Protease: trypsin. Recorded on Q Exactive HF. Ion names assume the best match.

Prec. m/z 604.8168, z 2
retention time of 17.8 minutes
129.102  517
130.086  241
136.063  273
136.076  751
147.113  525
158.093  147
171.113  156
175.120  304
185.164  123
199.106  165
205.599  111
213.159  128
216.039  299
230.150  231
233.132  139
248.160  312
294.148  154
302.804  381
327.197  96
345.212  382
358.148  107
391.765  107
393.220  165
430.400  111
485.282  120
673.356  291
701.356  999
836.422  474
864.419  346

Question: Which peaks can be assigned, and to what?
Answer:
701.356,b6
136.076,Y immonium
147.113,y1
129.102,y1-18
836.422,a7
345.212,y3
864.419,b7
248.160,y2
673.356,a6
130.086,y1-17
230.150,y2-18
199.106,PT internal
171.113,PT-28 internal
485.282,b4

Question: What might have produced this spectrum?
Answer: {"RTVQSEYPTK": "99%"}

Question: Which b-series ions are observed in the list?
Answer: b4, b6 and b7.

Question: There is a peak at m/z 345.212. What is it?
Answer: m/z 345.212 is labelled y3, which refers to the last 3 residues (PTK), charge 1+.